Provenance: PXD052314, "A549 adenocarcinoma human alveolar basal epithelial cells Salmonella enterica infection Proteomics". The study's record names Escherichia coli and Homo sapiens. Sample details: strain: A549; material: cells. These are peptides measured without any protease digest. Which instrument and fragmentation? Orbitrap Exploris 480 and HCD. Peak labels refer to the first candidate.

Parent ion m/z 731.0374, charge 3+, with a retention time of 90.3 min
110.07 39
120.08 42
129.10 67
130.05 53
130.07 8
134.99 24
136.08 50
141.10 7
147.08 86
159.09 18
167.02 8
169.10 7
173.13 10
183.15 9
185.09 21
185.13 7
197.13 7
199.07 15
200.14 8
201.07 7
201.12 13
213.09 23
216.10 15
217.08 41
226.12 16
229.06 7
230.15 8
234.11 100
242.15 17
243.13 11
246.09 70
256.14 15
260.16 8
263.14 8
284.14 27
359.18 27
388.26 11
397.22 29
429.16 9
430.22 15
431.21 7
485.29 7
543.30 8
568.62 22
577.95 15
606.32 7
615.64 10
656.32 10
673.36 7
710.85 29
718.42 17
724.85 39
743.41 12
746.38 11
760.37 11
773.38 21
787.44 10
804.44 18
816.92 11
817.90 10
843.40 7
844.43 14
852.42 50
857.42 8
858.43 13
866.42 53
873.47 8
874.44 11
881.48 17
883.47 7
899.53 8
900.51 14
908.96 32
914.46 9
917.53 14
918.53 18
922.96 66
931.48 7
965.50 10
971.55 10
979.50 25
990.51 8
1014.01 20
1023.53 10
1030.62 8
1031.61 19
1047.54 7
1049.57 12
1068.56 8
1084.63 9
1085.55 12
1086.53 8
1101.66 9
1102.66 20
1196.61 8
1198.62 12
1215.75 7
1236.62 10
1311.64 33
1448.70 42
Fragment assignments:
ion	m/z
y1 +Q	147.08
y2 +S	234.11
y6	743.41
b2 +PD	213.09
b4 +TD	429.16
b9	1068.56
b10 +Q	1196.61
b11 +D	1311.64
b11(2+)	656.32
b12 +H	1448.70
b12(2+)	724.85
b13(2+) +P	773.38
b14(2+) +W	866.42
b15(2+) +L	922.96
b16(2+) +L	979.50
y1-17	130.05
y2-18	216.10
y2-17	217.08
y14-17(2+)	873.47
b14-18(2+)	857.42
b17-18(2+)	1014.01
a2	185.09
int LS-28	173.13
int LS	201.12
int LQ	242.15
int PW-28	256.14
int PW	284.14
int PWL	397.22
imm(H)	110.07
imm(W)	159.09
Best match: PDTDWARLLQDHPWLLSQ
P(correct): 99%
Modifications: none
Chemical formula: C100H147N27O29
Explained intensity: 46%
Backbone bonds with an ion: 11 of 17
Neutral mass: 2190.090 Da
Order not fixed by the main ion series: P1-D2, T3-D4, W5-L9
Probably mixed in: MNIALLSDLTKQI (2+), giving b2 246.09, y2 260.16, b3 359.18, y3 388.26, b4 430.22, b5 543.30, y8 917.53, y10 1101.66